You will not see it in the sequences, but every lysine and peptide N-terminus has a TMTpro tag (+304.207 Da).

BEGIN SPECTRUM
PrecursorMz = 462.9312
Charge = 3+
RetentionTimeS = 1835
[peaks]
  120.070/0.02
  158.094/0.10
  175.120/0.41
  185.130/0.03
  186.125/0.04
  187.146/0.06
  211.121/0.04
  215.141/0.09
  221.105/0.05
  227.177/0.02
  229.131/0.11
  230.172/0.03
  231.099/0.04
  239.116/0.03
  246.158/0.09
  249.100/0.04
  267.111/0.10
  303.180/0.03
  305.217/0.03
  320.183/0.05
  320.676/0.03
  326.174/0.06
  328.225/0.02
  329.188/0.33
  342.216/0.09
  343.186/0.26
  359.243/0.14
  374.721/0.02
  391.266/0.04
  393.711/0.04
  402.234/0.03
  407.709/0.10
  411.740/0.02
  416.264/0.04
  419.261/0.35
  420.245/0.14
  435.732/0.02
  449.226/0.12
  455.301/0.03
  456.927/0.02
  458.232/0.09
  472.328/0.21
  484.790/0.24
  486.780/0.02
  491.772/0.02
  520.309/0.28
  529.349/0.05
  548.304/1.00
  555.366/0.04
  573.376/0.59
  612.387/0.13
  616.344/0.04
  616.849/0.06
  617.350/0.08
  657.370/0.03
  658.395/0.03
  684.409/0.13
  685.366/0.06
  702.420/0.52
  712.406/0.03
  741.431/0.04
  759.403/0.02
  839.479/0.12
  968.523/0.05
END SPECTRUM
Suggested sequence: NEHETLLAR
Posterior probability: 0.99
Modified residues: only the fixed ones
Molecular formula: C53[13C]7H100N16[15N]2O19
Monoisotopic mass: 1385.7588 Da
Precursor mass error: +9.4 ppm
Intensity explained: 78%
Cleavages seen: 8 of 8
Protein: Tubby protein (Tub, P50586)
Position in protein: 404-412
Measured neutral mass: 1385.772 Da
Marked peaks: y1-NH3 158.094, y1 175.120, int LA 185.130, int TL-CO 187.146, int TL 215.141, int LL 227.177, y2-NH3 229.131, int ET 231.099, int EH-CO 239.116, y2 246.158, int EH-H2O 249.100, int EH 267.111, intact tag 305.217, int TLL 328.225, y3-NH3 342.216, b3++ 343.186, y3 359.243, a1 391.266, b4++ 407.709, b1 419.261, y7++ 420.245, b5-H2O++ 449.226, y4-NH3 455.301, parent-H2O+++ 456.927, b5++ 458.232, y4 472.328, a2 520.309, b2 548.304, y5-H2O 555.366, y5 573.376, a3 657.370, y6-H2O 684.409, b3 685.366, y6 702.420, y7 839.479, y8 968.523
Another precursor seems to contribute: DAREPVIGAR (3+, m/z 463.28): y3 303.180, y4 416.264, y6 612.387, y7 741.431

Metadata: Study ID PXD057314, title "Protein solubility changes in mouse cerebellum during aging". The sample was sourced from Mus musculus. Enzyme used for proteolysis: trypsin. Acquisition: HCD on Orbitrap Exploris 480.